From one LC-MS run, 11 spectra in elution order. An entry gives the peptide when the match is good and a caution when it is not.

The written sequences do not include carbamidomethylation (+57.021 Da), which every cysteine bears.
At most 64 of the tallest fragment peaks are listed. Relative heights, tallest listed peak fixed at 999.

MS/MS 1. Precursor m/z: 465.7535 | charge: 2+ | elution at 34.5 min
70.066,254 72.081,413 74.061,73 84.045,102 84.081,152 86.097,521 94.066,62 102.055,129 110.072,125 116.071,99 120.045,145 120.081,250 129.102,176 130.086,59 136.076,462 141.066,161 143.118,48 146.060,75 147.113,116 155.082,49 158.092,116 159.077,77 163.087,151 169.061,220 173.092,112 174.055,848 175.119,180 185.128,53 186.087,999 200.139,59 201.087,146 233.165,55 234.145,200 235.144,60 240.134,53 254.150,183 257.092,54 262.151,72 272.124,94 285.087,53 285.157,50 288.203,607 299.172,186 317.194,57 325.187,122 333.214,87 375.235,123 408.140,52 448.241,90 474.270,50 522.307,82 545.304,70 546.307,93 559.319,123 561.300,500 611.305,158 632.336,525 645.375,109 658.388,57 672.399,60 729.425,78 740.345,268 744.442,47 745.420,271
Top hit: ANLASADLR
Estimated confidence: very likely, 95%
Lower-ranked matches: none
Ions assigned:
70.066,254(n/a) 72.081,413(n/a) 74.061,73(n/a) 84.045,102(n/a) 84.081,152(n/a) 86.097,521(imm L/I) 94.066,62(n/a) 102.055,129(n/a) 110.072,125(n/a) 116.071,99(n/a) 120.045,145(n/a) 120.081,250(n/a) 129.102,176(n/a) 130.086,59(n/a) 136.076,462(n/a) 141.066,161(n/a) 143.118,48(n/a) 146.060,75(n/a) 147.113,116(n/a) 155.082,49(n/a) 158.092,116(a2) 159.077,77(n/a) 163.087,151(n/a) 169.061,220(b2-NH3) 173.092,112(n/a) 174.055,848(n/a) 175.119,180(y1) 185.128,53(n/a) 186.087,999(b2) 200.139,59(n/a) 201.087,146(n/a) 233.165,55(n/a) 234.145,200(n/a) 235.144,60(n/a) 240.134,53(n/a) 254.150,183(n/a) 257.092,54(n/a) 262.151,72(n/a) 272.124,94(n/a) 285.087,53(n/a) 285.157,50(n/a) 288.203,607(y2) 299.172,186(b3) 317.194,57(n/a) 325.187,122(n/a) 333.214,87(n/a) 375.235,123(n/a) 408.140,52(n/a) 448.241,90(n/a) 474.270,50(y4) 522.307,82(n/a) 545.304,70(n/a) 546.307,93(n/a) 559.319,123(n/a) 561.300,500(y5) 611.305,158(n/a) 632.336,525(y6) 645.375,109(n/a) 658.388,57(n/a) 672.399,60(n/a) 729.425,78(n/a) 740.345,268(n/a) 744.442,47(n/a) 745.420,271(y7)

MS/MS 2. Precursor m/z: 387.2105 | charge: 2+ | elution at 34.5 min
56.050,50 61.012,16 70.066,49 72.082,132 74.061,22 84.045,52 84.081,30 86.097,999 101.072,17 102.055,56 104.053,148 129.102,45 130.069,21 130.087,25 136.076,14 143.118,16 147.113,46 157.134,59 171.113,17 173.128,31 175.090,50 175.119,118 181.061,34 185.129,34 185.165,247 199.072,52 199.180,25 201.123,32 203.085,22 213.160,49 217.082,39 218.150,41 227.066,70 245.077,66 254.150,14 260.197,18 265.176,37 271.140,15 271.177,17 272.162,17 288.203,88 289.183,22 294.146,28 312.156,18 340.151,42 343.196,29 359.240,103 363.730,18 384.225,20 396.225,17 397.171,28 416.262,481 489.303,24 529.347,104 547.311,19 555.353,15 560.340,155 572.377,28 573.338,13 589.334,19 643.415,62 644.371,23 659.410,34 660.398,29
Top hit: EDLGALR
Estimated confidence: very likely, 95%
Lower-ranked matches: none
Ions assigned:
56.050,50(n/a) 61.012,16(n/a) 70.066,49(n/a) 72.082,132(n/a) 74.061,22(n/a) 84.045,52(imm E-H2O) 84.081,30(n/a) 86.097,999(imm L/I) 101.072,17(n/a) 102.055,56(a1) 104.053,148(n/a) 129.102,45(n/a) 130.069,21(n/a) 130.087,25(n/a) 136.076,14(n/a) 143.118,16(internal-LG-CO) 147.113,46(n/a) 157.134,59(internal-AL-CO) 171.113,17(internal-LG) 173.128,31(n/a) 175.090,50(n/a) 175.119,118(y1) 181.061,34(n/a) 185.129,34(internal-AL) 185.165,247(n/a) 199.072,52(n/a) 199.180,25(n/a) 201.123,32(n/a) 203.085,22(n/a) 213.160,49(n/a) 217.082,39(a2) 218.150,41(n/a) 227.066,70(b2-H2O) 245.077,66(b2) 254.150,14(n/a) 260.197,18(n/a) 265.176,37(y5²⁺) 271.140,15(n/a) 271.177,17(y2-NH3) 272.162,17(n/a) 288.203,88(y2) 289.183,22(n/a) 294.146,28(n/a) 312.156,18(n/a) 340.151,42(b3-H2O) 343.196,29(n/a) 359.240,103(y3) 363.730,18(n/a) 384.225,20(n/a) 396.225,17(n/a) 397.171,28(b4-H2O) 416.262,481(y4) 489.303,24(n/a) 529.347,104(y5) 547.311,19(n/a) 555.353,15(n/a) 560.340,155(n/a) 572.377,28(n/a) 573.338,13(n/a) 589.334,19(n/a) 643.415,62(n/a) 644.371,23(y6) 659.410,34(n/a) 660.398,29(n/a)

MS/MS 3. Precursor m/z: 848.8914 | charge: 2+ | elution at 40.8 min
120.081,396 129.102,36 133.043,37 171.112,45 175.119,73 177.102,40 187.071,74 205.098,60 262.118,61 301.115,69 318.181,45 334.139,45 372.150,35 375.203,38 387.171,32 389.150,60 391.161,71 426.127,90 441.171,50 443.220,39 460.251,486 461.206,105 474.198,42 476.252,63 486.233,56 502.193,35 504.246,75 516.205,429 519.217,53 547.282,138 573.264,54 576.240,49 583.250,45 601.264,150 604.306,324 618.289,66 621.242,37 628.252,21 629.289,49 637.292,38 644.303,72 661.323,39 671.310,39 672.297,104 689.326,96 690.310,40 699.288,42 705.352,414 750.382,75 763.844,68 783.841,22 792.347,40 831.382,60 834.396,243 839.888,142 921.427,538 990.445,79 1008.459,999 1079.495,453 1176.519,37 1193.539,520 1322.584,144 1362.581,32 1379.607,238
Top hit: no confident match

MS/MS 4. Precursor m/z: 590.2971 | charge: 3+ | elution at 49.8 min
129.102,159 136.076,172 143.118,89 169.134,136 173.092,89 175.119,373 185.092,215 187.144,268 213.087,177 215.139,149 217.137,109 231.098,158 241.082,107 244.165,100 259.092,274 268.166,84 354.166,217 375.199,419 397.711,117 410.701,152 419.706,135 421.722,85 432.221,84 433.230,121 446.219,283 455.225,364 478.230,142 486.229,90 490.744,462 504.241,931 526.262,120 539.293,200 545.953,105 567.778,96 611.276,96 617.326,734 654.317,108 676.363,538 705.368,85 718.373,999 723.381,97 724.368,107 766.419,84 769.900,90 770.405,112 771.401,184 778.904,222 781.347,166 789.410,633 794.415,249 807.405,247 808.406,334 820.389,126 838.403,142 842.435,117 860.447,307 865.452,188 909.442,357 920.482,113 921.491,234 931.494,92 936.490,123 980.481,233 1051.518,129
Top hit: unidentified

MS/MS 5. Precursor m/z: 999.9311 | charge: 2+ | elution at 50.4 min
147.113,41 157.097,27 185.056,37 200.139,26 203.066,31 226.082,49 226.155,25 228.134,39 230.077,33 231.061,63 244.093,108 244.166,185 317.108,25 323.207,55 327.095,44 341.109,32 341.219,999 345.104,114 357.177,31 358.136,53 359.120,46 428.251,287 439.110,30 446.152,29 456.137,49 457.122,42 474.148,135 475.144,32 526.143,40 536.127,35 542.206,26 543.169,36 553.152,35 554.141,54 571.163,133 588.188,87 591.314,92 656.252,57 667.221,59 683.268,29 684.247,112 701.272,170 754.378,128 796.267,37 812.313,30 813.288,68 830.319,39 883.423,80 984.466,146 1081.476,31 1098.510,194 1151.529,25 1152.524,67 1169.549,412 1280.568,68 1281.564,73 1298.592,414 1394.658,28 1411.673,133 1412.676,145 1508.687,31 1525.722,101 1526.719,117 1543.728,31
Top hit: unidentified

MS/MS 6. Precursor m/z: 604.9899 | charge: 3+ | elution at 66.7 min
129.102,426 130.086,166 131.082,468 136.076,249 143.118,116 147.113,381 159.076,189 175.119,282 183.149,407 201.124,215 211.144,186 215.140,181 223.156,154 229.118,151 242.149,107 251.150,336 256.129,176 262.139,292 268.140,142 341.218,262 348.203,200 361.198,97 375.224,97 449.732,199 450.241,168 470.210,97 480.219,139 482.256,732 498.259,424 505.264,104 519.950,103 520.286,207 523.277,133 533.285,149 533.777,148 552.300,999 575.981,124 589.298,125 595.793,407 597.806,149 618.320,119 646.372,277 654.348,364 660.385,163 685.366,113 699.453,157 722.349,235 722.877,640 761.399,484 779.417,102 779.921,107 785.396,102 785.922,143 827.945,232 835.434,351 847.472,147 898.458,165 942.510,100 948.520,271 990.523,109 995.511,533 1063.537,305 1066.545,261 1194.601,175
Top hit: unknown

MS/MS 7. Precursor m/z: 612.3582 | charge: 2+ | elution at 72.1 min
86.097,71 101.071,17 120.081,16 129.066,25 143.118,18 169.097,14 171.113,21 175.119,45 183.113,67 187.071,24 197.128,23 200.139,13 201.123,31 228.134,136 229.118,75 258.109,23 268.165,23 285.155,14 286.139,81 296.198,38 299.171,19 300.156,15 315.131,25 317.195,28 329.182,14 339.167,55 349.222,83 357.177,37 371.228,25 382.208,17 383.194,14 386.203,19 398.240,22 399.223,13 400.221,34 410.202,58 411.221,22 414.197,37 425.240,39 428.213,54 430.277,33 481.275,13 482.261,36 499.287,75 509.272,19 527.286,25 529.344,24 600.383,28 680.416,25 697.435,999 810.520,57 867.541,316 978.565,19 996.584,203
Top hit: unknown

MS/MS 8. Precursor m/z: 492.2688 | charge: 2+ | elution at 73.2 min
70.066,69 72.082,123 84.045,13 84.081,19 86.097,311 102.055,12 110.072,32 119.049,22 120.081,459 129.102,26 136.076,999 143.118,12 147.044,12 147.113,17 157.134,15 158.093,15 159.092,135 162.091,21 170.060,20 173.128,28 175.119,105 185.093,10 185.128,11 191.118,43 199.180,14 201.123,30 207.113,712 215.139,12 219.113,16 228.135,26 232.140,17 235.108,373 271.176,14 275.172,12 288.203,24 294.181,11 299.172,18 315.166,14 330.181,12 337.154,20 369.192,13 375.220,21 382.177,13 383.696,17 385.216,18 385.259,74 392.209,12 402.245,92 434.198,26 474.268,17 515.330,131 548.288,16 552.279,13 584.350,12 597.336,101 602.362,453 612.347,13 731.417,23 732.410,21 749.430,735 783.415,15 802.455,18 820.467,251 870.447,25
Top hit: ISWPDPIR
Estimated confidence: likely, 80%
Lower-ranked matches: none
Ions assigned:
70.066,69(imm P) 72.082,123(n/a) 84.045,13(n/a) 84.081,19(n/a) 86.097,311(imm L/I) 102.055,12(n/a) 110.072,32(n/a) 119.049,22(n/a) 120.081,459(n/a) 129.102,26(n/a) 136.076,999(n/a) 143.118,12(n/a) 147.044,12(n/a) 147.113,17(n/a) 157.134,15(n/a) 158.093,15(y1-NH3) 159.092,135(imm W) 162.091,21(n/a) 170.060,20(n/a) 173.128,28(a2) 175.119,105(y1) 185.093,10(n/a) 185.128,11(n/a) 191.118,43(n/a) 199.180,14(n/a) 201.123,30(b2) 207.113,712(n/a) 215.139,12(n/a) 219.113,16(n/a) 228.135,26(n/a) 232.140,17(n/a) 235.108,373(n/a) 271.176,14(y2-NH3) 275.172,12(n/a) 288.203,24(y2) 294.181,11(n/a) 299.172,18(y5²⁺) 315.166,14(n/a) 330.181,12(n/a) 337.154,20(n/a) 369.192,13(b3-H2O) 375.220,21(n/a) 382.177,13(n/a) 383.696,17(y6-NH3²⁺) 385.216,18(n/a) 385.259,74(y3) 392.209,12(y6²⁺) 402.245,92(n/a) 434.198,26(n/a) 474.268,17(n/a) 515.330,131(n/a) 548.288,16(n/a) 552.279,13(n/a) 584.350,12(n/a) 597.336,101(y5) 602.362,453(n/a) 612.347,13(n/a) 731.417,23(n/a) 732.410,21(n/a) 749.430,735(n/a) 783.415,15(y6) 802.455,18(n/a) 820.467,251(n/a) 870.447,25(y7)

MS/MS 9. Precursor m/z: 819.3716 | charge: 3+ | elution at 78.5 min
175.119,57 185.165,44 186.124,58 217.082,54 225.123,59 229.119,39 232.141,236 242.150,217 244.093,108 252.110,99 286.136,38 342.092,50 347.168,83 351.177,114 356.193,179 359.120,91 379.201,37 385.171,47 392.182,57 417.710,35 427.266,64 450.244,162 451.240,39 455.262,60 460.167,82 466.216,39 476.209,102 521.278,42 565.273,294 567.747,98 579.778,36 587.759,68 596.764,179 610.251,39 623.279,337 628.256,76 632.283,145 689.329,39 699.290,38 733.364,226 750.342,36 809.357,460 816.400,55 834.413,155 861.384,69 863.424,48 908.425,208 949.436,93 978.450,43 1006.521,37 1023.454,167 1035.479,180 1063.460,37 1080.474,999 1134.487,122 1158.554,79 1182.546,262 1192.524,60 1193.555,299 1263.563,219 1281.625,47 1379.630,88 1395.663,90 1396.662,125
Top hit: no confident match

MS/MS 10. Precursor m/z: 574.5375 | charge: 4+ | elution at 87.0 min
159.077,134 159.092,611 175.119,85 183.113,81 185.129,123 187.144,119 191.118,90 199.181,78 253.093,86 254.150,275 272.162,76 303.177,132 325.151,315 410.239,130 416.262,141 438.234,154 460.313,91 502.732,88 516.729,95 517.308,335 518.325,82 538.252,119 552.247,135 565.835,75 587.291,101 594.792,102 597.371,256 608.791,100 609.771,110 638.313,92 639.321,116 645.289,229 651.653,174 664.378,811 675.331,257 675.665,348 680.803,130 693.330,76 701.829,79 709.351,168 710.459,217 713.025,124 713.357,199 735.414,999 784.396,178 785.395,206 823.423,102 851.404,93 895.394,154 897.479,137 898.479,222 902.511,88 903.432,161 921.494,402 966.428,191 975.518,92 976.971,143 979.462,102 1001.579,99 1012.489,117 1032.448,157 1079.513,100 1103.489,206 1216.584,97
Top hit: no confident match
Part of the spectrum fits: LRNEAEALLASFEQK, charge 3, m/z 573.64; its peaks: y5 (638.313) | y6 (709.351) | b6 (713.357) | b7 (784.396) | b8 (897.479)

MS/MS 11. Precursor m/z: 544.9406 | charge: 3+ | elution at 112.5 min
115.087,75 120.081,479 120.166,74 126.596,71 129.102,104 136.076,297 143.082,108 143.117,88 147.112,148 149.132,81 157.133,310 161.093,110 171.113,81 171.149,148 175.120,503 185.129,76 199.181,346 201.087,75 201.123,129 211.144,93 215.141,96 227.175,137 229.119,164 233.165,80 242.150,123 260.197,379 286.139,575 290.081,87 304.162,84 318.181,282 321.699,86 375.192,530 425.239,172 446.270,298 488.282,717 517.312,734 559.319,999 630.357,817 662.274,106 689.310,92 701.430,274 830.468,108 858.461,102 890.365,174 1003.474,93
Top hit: no reliable match

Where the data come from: This one is from Methylocystis hydrogenophila. Conditions of this sample: strain: SC2; material: cells. The proteins had been digested by trypsin. Note that the instrument was Q Exactive.